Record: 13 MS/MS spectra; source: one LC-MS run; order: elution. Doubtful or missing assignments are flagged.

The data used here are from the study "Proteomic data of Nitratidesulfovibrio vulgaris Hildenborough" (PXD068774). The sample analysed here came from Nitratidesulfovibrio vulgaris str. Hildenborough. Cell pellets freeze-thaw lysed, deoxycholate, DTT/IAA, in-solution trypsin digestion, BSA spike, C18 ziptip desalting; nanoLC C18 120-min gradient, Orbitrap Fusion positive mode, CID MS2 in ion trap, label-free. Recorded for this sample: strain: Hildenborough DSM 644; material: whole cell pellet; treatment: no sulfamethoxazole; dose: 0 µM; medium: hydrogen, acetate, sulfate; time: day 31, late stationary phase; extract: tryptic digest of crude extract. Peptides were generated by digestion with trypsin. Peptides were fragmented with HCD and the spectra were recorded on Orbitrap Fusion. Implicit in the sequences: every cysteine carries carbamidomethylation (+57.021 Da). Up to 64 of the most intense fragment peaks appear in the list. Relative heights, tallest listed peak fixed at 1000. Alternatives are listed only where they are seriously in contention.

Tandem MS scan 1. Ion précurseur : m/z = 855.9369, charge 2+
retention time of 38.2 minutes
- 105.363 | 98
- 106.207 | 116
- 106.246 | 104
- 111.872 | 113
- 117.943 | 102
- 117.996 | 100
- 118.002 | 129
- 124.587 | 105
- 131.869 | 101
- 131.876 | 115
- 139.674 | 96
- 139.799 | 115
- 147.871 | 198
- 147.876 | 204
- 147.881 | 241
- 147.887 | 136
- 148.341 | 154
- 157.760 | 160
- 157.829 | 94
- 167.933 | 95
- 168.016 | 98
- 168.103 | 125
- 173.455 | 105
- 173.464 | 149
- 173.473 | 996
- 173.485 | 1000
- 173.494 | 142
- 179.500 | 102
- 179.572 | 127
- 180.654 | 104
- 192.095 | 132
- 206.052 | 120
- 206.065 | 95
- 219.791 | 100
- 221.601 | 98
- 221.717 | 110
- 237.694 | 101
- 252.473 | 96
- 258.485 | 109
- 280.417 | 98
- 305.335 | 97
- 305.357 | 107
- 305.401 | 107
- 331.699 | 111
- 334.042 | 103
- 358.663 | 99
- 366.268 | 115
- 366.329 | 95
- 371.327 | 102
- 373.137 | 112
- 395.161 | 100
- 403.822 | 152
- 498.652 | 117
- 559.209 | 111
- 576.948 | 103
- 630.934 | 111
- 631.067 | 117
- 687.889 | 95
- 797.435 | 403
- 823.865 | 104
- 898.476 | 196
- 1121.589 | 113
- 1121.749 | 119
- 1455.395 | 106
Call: VLEDQEVTPVGGNTPR (low)
Neutral mass: 1709.859 Da
Fragment annotation:
m/z 797.435: y8+
m/z 898.476: y9+

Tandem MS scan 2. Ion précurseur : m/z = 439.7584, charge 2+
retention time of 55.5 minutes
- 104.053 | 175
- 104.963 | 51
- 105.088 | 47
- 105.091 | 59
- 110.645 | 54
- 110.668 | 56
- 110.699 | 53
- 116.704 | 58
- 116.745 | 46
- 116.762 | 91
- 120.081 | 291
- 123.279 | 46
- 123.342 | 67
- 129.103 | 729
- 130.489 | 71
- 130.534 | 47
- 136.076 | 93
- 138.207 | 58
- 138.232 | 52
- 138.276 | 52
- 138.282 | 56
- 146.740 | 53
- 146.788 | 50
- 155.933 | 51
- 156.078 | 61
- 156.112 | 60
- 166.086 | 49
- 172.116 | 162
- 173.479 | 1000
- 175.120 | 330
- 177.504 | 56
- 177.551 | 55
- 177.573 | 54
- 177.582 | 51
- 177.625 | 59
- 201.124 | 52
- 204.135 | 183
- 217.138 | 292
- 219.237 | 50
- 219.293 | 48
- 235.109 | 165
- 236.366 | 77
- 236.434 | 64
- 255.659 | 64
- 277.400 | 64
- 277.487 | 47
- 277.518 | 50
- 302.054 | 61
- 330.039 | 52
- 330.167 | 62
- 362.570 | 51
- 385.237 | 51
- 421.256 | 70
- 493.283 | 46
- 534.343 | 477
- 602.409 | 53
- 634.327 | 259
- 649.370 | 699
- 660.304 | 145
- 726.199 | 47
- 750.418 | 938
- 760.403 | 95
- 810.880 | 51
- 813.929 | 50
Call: KTDLFVR (fairly high)
Formula: C40H67N11O11; Share of listed intensity explained: 33%; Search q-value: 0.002; Neutral mass: 877.502 Da; Residues the ladder does not order: F5-V6
Fragment annotation:
m/z 175.120: y1+
m/z 421.256: y3+
m/z 534.343: y4+
m/z 649.370: y5+
m/z 750.418: y6+
m/z 330.167: internal-TDL
m/z 120.081: imm(F)

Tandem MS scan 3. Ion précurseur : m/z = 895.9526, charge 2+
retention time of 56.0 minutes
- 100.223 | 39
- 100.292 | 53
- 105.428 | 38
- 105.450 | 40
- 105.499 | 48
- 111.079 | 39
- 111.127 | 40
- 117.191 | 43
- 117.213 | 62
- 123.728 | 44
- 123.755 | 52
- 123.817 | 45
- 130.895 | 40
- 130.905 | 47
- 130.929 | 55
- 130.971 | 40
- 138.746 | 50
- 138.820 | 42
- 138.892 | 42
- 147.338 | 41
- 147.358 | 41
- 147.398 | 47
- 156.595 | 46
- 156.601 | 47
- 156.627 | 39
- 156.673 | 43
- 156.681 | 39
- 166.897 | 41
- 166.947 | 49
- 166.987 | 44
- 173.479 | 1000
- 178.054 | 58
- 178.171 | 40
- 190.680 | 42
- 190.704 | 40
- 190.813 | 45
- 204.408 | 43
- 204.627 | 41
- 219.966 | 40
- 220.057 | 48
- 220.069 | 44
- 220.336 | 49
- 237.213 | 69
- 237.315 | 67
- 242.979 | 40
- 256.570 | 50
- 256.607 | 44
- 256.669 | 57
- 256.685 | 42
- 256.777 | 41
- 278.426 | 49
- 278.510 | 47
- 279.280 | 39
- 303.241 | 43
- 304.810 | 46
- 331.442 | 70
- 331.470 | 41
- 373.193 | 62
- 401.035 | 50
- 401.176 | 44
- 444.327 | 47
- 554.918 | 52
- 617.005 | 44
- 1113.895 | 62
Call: unknown
Neutral mass: 1789.891 Da

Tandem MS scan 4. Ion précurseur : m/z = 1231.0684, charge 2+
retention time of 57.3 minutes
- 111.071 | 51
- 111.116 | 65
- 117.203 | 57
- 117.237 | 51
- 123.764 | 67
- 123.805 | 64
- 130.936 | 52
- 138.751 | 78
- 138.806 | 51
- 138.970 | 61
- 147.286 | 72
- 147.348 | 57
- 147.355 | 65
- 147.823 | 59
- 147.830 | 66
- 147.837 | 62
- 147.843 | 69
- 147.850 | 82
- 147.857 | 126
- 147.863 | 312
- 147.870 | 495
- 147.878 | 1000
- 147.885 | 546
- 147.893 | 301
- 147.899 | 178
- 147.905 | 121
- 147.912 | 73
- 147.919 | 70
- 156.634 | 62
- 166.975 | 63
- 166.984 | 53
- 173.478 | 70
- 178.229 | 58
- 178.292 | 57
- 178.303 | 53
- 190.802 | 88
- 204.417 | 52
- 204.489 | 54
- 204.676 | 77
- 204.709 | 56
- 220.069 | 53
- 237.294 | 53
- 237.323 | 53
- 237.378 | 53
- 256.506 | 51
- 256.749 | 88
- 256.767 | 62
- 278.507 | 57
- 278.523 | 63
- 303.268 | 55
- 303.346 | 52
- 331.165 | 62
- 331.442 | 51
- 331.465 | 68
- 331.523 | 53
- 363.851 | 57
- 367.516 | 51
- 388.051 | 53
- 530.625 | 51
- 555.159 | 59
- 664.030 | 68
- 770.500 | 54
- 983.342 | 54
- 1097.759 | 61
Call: no peptide assigned
Neutral mass: 2460.122 Da

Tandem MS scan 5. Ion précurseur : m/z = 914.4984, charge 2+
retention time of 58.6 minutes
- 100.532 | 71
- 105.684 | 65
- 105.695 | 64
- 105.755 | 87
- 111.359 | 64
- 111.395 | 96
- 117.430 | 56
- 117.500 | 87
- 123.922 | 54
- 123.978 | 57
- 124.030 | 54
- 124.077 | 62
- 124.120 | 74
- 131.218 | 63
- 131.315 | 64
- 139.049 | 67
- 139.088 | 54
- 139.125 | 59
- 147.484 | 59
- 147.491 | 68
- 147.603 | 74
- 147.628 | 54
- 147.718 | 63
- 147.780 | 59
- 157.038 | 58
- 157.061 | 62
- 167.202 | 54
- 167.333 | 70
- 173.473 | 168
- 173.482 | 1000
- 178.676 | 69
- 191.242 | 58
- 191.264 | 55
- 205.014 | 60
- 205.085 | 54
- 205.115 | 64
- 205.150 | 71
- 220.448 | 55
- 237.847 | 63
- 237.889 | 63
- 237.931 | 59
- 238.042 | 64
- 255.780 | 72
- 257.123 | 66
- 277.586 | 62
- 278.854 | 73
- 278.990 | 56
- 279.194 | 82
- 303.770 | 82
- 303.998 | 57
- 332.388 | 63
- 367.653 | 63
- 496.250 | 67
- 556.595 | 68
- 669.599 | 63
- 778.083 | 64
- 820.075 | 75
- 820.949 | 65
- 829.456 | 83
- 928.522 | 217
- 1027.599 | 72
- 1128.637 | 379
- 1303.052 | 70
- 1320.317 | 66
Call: TINQSGVTVVLVEQNAR (medium)
Neutral mass: 1826.982 Da
Fragment annotation:
m/z 829.456: y7+
m/z 928.522: y8+
m/z 1027.599: y9+
m/z 1128.637: y10+

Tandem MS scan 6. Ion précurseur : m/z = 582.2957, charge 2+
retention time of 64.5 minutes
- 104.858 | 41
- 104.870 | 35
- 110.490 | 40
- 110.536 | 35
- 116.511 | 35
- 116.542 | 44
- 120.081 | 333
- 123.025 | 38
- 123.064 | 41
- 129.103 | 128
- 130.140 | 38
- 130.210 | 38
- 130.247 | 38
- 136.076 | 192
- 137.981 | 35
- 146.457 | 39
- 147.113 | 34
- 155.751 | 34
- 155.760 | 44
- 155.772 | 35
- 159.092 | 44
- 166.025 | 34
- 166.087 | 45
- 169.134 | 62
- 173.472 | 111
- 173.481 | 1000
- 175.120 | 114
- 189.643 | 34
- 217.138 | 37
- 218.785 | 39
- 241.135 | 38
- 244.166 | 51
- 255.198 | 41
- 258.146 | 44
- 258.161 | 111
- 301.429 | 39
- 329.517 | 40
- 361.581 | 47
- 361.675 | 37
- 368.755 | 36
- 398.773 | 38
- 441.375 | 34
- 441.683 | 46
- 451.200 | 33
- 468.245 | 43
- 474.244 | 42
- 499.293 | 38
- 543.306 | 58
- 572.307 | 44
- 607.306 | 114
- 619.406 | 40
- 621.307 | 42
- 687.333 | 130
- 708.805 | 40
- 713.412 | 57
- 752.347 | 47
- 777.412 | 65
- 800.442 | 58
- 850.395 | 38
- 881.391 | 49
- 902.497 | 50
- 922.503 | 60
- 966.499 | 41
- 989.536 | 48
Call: unknown
Neutral mass: 1162.577 Da

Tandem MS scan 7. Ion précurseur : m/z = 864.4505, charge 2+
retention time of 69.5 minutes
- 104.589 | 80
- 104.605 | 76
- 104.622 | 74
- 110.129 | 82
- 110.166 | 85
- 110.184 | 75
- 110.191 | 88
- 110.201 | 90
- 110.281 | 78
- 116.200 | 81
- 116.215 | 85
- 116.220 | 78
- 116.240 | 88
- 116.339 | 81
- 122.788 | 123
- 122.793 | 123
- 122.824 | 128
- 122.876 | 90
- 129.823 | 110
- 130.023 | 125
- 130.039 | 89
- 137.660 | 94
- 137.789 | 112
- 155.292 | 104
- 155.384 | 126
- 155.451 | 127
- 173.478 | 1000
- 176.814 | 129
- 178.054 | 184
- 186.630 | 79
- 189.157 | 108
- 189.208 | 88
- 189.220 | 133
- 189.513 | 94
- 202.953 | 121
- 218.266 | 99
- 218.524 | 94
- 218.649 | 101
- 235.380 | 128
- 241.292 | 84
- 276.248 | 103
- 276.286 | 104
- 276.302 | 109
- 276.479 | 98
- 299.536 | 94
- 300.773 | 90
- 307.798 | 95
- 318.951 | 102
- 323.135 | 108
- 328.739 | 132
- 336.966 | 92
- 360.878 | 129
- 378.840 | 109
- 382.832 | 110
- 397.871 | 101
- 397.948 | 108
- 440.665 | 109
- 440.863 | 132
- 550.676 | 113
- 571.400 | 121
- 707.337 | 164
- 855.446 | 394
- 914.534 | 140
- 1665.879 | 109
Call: QGATAEQQDDLGIILR (low)
Neutral mass: 1726.886 Da
Fragment annotation:
m/z 571.400: y5+
m/z 914.534: y8+
m/z 855.446: precursor-H2O++

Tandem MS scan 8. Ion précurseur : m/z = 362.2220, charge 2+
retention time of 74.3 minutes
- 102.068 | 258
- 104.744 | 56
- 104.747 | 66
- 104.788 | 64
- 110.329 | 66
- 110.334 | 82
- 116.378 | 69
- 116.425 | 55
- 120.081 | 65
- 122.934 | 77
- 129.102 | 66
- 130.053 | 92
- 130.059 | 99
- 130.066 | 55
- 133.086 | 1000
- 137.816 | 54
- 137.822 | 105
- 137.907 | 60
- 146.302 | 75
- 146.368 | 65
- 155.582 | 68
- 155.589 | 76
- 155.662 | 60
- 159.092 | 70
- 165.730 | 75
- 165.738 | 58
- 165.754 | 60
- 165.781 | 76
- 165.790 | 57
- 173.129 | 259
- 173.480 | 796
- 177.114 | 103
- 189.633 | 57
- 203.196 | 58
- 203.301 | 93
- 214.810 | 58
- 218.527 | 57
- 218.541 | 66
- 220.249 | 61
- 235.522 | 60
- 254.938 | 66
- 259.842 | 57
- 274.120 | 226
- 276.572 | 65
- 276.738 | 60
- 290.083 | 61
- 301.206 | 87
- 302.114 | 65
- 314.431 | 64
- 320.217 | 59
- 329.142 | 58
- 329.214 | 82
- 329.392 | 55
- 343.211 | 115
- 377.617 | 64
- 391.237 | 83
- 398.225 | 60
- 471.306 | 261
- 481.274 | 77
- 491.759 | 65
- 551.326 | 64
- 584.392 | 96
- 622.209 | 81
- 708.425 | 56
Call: unknown
Neutral mass: 722.429 Da

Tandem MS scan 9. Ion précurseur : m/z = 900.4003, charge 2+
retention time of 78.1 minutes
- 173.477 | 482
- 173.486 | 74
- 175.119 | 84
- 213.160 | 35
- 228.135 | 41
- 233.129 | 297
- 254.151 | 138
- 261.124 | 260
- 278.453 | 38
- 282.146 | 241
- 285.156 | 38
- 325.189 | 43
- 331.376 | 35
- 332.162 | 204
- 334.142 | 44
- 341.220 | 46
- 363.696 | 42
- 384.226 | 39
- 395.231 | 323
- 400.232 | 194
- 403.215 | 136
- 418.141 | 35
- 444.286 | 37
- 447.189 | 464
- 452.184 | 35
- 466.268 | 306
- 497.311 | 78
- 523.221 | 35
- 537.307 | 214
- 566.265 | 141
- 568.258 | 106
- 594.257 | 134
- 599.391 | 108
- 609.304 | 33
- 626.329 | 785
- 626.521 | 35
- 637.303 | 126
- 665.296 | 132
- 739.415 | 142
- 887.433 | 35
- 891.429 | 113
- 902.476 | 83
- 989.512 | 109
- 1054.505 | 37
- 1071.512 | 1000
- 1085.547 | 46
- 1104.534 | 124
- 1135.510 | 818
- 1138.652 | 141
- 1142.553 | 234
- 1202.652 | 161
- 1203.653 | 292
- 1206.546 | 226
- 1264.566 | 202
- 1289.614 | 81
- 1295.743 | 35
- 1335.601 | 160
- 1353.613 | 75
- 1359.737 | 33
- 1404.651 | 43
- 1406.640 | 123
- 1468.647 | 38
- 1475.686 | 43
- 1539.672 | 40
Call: PYADFAPM(+15.99)GGTCIPMR (fairly high)
Formula: C78H118N20O23S3; Share of listed intensity explained: 50%; Neutral mass: 1798.786 Da; Residues the ladder does not order: P1-Y2, P7-M8, G9-I13, P14-M15
Fragment annotation:
m/z 175.119: y1+
m/z 403.215: y3+
m/z 891.429: y8+
m/z 1135.510: y10+
m/z 568.258: y10++
m/z 1206.546: y11+
m/z 1353.613: y12+
m/z 1468.647: y13+
m/z 1539.672: y14+
m/z 261.124: b2+
m/z 332.162: b3+
m/z 447.189: b4+
m/z 594.257: b5+
m/z 665.296: b6+
m/z 1071.512: y10-CH4SO+
m/z 1142.553: y11-CH4SO+
m/z 1289.614: y12-CH4SO+
m/z 1335.601: y12-H2O+
m/z 1404.651: y13-CH4SO+
m/z 1475.686: y14-CH4SO+
m/z 233.129: a2+
m/z 566.265: a5+
m/z 637.303: a6+
m/z 334.142: internal-ADF

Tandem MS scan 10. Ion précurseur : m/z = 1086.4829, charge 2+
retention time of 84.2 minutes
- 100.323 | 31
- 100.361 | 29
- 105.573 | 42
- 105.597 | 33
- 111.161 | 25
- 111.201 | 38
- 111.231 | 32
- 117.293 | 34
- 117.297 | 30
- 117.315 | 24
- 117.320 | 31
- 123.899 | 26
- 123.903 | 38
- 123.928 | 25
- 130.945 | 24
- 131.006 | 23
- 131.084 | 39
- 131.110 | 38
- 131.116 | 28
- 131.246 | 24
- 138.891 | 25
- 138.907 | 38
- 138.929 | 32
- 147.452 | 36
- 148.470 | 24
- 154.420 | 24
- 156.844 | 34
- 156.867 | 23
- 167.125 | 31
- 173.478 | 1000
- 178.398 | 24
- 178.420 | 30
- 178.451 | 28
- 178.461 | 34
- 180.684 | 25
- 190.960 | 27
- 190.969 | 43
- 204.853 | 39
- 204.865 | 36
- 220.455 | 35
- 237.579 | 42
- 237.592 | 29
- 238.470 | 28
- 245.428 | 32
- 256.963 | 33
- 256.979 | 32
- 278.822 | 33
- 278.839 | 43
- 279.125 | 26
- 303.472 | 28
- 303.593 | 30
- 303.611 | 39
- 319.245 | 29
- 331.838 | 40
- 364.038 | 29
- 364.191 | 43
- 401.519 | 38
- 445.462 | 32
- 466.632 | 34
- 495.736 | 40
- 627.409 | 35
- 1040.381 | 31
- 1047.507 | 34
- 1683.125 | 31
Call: unassigned
Neutral mass: 2170.951 Da

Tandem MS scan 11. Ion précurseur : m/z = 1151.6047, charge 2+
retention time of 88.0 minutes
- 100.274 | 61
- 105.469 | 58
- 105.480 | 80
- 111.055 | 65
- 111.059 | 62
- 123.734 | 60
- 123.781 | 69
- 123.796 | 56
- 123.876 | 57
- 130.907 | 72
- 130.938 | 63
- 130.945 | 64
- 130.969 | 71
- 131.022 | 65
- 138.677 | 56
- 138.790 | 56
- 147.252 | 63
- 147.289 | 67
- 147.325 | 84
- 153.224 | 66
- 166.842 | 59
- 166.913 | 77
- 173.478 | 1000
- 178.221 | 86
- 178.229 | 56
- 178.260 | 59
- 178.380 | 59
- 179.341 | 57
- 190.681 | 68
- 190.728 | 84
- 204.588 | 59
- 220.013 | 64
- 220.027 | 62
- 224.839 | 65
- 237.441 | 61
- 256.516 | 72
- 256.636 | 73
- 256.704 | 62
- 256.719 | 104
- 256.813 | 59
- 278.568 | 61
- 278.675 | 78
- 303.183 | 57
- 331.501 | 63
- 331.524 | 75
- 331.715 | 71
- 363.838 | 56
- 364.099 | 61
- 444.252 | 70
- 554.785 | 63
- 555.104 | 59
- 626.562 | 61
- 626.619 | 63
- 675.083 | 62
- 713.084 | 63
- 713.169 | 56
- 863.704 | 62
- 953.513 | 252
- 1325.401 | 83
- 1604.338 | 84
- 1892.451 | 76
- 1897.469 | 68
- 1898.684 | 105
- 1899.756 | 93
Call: no confident match
Neutral mass: 2301.195 Da

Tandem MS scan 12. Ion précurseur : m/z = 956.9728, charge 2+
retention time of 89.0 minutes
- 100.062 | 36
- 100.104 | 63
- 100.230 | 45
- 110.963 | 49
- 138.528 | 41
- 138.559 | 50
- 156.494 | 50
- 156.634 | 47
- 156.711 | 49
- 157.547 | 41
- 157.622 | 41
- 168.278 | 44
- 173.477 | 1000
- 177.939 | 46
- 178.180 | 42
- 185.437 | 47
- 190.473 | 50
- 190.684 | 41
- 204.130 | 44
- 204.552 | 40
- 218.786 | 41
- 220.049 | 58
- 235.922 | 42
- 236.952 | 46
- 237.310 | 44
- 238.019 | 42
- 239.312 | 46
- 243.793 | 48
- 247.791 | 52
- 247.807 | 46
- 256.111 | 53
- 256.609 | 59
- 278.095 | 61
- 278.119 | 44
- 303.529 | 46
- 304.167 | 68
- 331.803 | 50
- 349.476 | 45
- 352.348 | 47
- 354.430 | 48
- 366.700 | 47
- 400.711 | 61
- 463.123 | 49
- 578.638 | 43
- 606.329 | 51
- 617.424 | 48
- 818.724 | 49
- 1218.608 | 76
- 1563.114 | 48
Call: FGVYLDPDTEAVVTMGAK (low)
Neutral mass: 1911.931 Da
Fragment annotation:
m/z 606.329: y6+
m/z 1218.608: y12+
m/z 304.167: b3+

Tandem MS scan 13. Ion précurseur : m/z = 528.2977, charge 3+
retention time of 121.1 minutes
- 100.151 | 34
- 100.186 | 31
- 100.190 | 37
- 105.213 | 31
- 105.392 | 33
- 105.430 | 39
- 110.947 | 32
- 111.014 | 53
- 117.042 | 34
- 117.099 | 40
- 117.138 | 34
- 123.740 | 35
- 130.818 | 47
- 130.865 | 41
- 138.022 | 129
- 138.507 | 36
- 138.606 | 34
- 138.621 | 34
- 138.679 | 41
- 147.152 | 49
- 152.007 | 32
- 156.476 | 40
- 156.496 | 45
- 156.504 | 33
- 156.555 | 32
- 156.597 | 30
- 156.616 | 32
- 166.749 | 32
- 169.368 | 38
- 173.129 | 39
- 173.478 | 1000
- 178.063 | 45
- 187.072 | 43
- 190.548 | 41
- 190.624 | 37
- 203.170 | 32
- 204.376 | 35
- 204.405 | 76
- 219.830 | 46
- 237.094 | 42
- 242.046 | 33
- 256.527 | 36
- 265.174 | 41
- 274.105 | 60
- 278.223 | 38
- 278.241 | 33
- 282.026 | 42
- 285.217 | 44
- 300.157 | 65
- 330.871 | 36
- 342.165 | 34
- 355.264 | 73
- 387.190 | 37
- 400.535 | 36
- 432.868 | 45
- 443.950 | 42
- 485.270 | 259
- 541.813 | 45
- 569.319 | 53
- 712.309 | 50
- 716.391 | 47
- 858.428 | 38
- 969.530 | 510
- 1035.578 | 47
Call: ISGELLPGVFHVSAR selected as M+1 (low)
Neutral mass: 1581.871 Da (M+1 peak)
Fragment annotation:
m/z 569.319: y5+
m/z 716.391: y6+
m/z 969.530: y9+
m/z 485.270: y9++
m/z 541.813: y10++
m/z 387.190: b4+
m/z 173.129: a2+
m/z 274.105: internal-SGE
m/z 300.157: internal-GEL